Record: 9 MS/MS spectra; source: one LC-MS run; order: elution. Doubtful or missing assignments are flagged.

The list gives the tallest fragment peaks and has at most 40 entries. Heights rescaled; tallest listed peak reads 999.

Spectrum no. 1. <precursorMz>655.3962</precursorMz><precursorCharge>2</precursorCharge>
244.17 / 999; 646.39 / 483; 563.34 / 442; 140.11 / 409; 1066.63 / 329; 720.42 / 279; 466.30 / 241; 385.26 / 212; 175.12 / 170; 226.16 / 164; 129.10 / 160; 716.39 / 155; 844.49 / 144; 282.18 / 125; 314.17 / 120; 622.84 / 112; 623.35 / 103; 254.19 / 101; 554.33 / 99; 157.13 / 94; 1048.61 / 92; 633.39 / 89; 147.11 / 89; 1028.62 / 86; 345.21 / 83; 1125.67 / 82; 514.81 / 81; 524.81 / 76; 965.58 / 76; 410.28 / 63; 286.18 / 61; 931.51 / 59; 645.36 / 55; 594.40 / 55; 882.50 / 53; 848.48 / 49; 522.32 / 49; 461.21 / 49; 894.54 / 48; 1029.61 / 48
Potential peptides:
#1 K[Propionyl]PK[Propionyl]KATGAATPK, probability 90%
Theoretical neutral mass: 1308.7765 Da
Measured neutral mass: 1308.778 Da
Marked peaks: 147.11 -> y1; 244.17 -> y2; 345.21 -> y3; 645.36 -> y7; 716.39 -> y8; 844.49 -> y9; 1028.62 -> y10; 514.81 -> y10++; 1125.67 -> y11; 563.34 -> y11++; 282.18 -> b2; 466.30 -> b3; 594.40 -> b4; 894.54 -> b8; 965.58 -> b9; 1066.63 -> b10; 129.10 -> y1-H2O; 226.16 -> y2-H2O; 554.33 -> y11-H2O++; 1048.61 -> b10-H2O; 524.81 -> b10-H2O++; 157.13 -> a1; 254.19 -> a2; 646.39 -> p-H2O++; 410.28 -> int PK[Propionyl]K

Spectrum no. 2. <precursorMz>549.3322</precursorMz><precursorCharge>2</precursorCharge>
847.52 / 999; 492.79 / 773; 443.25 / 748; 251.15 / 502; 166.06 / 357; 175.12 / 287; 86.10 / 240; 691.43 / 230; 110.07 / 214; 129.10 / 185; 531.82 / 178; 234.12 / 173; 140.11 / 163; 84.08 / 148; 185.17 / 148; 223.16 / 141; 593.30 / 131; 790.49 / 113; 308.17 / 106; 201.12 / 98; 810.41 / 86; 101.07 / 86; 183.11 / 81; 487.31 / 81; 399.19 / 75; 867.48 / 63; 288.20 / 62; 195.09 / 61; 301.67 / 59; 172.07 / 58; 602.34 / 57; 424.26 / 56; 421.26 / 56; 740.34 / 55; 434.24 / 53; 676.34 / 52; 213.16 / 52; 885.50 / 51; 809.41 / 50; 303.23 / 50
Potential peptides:
#1 IHGVGFK[Propionyl]KR, probability 45%
#2 IHGVGFKK[Propionyl]R, probability 40%
The doubt is over which residue is modified.
Measured neutral mass: 1096.650 Da
Marked peaks, assuming the first: 175.12 -> y1; 691.43 -> y5; 790.49 -> y6; 847.52 -> y7; 424.26 -> y7++; 492.79 -> y8++; 251.15 -> b2; 308.17 -> b3; 223.16 -> a2; 84.08 -> imm. K-NH3; 86.10 -> imm. L/I; 110.07 -> imm. H

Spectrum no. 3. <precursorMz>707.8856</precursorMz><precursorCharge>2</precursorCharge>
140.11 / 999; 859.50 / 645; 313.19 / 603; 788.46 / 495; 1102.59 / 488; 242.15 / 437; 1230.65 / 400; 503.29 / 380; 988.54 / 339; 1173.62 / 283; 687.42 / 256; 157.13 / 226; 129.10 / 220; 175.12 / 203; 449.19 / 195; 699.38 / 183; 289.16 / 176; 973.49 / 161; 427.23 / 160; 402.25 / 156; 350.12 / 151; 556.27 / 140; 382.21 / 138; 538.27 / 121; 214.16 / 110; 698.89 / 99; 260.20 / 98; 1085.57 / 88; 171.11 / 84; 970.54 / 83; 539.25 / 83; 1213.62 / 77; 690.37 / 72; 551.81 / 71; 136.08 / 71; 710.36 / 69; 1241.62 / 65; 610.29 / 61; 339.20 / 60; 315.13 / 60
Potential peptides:
#1 K[Propionyl]GANEATK[Propionyl]TLNR, probability 85%
#2 another sequence or form, probability 15%
Theoretical neutral mass: 1413.7576 Da
Measured neutral mass: 1413.757 Da
Marked peaks: 175.12 -> y1; 289.16 -> y2; 402.25 -> y3; 503.29 -> y4; 687.42 -> y5; 788.46 -> y6; 859.50 -> y7; 988.54 -> y8; 1102.59 -> y9; 1173.62 -> y10; 1230.65 -> y11; 242.15 -> b2; 313.19 -> b3; 427.23 -> b4; 556.27 -> b5; 970.54 -> y8-H2O; 1085.57 -> y9-NH3; 1213.62 -> y11-NH3; 539.25 -> b5-NH3; 610.29 -> b6-NH3; 710.36 -> b7-H2O; 157.13 -> a1; 214.16 -> a2; 698.89 -> p-H2O++; 699.38 -> p-NH3++; 315.13 -> int ANE

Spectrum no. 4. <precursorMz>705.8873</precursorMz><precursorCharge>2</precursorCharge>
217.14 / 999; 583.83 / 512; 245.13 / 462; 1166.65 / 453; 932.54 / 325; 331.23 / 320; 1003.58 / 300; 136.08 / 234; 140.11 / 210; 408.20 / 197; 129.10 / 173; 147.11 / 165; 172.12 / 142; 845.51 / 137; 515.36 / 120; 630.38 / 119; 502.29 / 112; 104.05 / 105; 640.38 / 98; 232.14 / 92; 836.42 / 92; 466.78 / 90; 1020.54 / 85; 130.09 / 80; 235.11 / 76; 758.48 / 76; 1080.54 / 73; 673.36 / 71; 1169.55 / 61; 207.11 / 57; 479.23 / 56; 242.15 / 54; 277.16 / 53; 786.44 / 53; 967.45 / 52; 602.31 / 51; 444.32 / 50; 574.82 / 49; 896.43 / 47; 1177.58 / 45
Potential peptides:
#1 MIYASSKDAIK[Propionyl]K, probability 90%
Theoretical neutral mass: 1409.7588 Da
Measured neutral mass: 1409.760 Da
Marked peaks: 147.11 -> y1; 331.23 -> y2; 444.32 -> y3; 515.36 -> y4; 630.38 -> y5; 758.48 -> y6; 845.51 -> y7; 932.54 -> y8; 466.78 -> y8++; 1003.58 -> y9; 502.29 -> y9++; 1166.65 -> y10; 583.83 -> y10++; 245.13 -> b2; 408.20 -> b3; 479.23 -> b4; 896.43 -> b8; 967.45 -> b9; 1080.54 -> b10; 129.10 -> y1-H2O; 130.09 -> y1-NH3; 574.82 -> y10-H2O++; 217.14 -> a2; 207.11 -> int YA-CO; 235.11 -> int YA; 277.16 -> int IY; 104.05 -> imm. M; 136.08 -> imm. Y

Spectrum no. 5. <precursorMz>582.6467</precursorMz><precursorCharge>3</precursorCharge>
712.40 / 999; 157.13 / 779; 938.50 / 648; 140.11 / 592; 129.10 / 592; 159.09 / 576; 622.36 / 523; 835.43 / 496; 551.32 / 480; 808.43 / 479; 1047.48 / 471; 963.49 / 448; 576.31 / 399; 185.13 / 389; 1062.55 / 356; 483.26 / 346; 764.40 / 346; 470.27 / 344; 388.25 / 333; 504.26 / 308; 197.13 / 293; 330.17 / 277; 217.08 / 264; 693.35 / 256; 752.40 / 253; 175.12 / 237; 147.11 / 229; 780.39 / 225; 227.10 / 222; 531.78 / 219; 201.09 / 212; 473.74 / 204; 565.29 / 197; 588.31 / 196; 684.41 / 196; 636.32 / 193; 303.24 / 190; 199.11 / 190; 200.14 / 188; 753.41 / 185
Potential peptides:
#1 ARLEIEPEWAYGK[Propionyl]K, probability 90%
Theoretical neutral mass: 1744.9148 Da
Measured neutral mass: 1744.918 Da
Marked peaks: 147.11 -> y1; 388.25 -> y3; 551.32 -> y4; 622.36 -> y5; 808.43 -> y6; 470.27 -> b4; 712.40 -> b6; 938.50 -> b8; 129.10 -> y1-H2O; 159.09 -> imm. W

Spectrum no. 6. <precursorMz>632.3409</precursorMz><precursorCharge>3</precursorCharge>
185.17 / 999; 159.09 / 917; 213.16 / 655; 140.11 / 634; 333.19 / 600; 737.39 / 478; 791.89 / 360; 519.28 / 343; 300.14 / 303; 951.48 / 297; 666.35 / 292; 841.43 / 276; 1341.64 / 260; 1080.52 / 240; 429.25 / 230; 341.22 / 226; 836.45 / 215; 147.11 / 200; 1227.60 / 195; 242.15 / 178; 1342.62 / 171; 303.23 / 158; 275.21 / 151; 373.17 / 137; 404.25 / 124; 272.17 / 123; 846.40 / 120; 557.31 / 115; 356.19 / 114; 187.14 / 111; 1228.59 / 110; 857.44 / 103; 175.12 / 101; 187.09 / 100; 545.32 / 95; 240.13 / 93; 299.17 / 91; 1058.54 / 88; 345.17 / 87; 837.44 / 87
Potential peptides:
#1 VLVGK[Propionyl]NFEDVAFDEKK selected as M+1, probability 90%
Theoretical neutral mass: 1892.9884 Da
Measured neutral mass: 1894.001 Da (M+1 peak)
Marked peaks: 147.11 -> y1; 275.21 -> y2; 404.25 -> y3; 519.28 -> y4; 666.35 -> y5; 737.39 -> y6; 836.45 -> y7; 951.48 -> y8; 1080.52 -> y9; 1227.60 -> y10; 1341.64 -> y11; 791.89 -> y13++; 841.43 -> y14++; 213.16 -> b2; 185.17 -> a2; 242.15 -> int GK[Propionyl]; 299.17 -> int K[Propionyl]N; 341.22 -> int VGK[Propionyl]; 356.19 -> int GK[Propionyl]N

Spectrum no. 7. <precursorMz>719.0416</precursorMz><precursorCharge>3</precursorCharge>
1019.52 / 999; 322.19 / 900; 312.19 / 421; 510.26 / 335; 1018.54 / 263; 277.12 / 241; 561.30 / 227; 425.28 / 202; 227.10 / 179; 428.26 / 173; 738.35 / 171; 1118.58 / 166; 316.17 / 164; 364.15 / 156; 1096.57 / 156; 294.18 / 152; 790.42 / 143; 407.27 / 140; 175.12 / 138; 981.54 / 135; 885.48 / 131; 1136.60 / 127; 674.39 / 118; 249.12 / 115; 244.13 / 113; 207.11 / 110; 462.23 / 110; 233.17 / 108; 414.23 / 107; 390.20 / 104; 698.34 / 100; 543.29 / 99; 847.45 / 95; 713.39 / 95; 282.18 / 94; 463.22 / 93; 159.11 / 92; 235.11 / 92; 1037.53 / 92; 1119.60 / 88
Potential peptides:
#1 VSFELFADKVPK[Carbamidomethyl]TAENFR, probability 30%
#2 another sequence or form, probability 70%
Measured neutral mass: 2154.103 Da
Marked peaks: 175.12 -> y1; 322.19 -> y2; 1019.52 -> y8; 510.26 -> y8++; 1118.58 -> y9; 790.42 -> y13++; 463.22 -> b4; 1037.53 -> b9; 1136.60 -> b10; 316.17 -> b3-H2O; 159.11 -> a2; 207.11 -> int SF-CO; 235.11 -> int SF; 244.13 -> int DK; 249.12 -> int FE-CO; 277.12 -> int FE; 364.15 -> int SFE; 390.20 -> int FEL; 414.23 -> int ADKV; 462.23 -> int FADK

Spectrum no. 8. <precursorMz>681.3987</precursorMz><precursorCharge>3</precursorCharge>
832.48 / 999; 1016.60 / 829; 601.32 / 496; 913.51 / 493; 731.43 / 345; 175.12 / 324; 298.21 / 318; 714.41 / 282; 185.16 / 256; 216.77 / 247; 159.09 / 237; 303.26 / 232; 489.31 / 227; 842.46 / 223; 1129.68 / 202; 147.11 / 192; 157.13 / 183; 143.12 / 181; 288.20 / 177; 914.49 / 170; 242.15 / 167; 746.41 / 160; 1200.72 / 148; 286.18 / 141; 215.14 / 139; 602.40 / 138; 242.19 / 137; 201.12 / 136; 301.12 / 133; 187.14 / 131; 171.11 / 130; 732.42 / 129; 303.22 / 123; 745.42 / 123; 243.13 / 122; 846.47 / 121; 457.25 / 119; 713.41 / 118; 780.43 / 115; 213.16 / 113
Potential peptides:
#1 LK[Propionyl]SSELQAIK[Propionyl]TELTQIK, probability 60%
#2 another sequence or form, probability 40%
Measured neutral mass: 2041.174 Da
Marked peaks: 147.11 -> y1; 489.31 -> y4; 731.43 -> y6; 832.48 -> y7; 1016.60 -> y8; 1129.68 -> y9; 1200.72 -> y10; 298.21 -> b2; 601.32 -> b5; 714.41 -> b6; 842.46 -> b7; 913.51 -> b8; 457.25 -> b8++; 242.19 -> y2-H2O; 187.14 -> int LT-CO; 215.14 -> int LT; 242.15 -> int LQ; 243.13 -> int EL; 286.18 -> int K[Propionyl]T

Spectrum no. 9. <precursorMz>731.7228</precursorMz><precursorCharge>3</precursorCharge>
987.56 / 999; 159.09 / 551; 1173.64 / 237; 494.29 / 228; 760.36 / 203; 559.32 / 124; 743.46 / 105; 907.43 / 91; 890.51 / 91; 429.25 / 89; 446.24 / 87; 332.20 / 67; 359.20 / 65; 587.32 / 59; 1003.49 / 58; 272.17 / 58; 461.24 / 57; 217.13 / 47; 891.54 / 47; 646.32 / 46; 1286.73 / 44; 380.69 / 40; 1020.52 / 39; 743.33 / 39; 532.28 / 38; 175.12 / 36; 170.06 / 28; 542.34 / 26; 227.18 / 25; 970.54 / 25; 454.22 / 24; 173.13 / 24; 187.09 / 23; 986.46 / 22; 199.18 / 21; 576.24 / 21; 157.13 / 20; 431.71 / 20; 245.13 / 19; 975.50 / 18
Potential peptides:
#1 FK[Propionyl]EANNFLWPFK[Propionyl]LSSPR, probability 85%
#2 another sequence or form, probability 15%
Theoretical neutral mass: 2192.1419 Da
Measured neutral mass: 2192.147 Da
Marked peaks: 175.12 -> y1; 272.17 -> y2; 359.20 -> y3; 446.24 -> y4; 559.32 -> y5; 890.51 -> y7; 987.56 -> y8; 494.29 -> y8++; 1173.64 -> y9; 587.32 -> y9++; 1286.73 -> y10; 332.20 -> b2; 461.24 -> b3; 532.28 -> b4; 646.32 -> b5; 760.36 -> b6; 380.69 -> b6++; 907.43 -> b7; 454.22 -> b7++; 1020.52 -> b8; 970.54 -> y8-NH3; 743.33 -> b6-NH3; 1003.49 -> b8-NH3; 217.13 -> int PF-CO; 245.13 -> int PF; 429.25 -> int PFK[Propionyl]; 542.34 -> int PFK[Propionyl]L; 159.09 -> imm. W

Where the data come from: The material is from Homo sapiens. Digestion enzyme: trypsin. Recorded with HCD fragmentation (instrument: Q Exactive HF).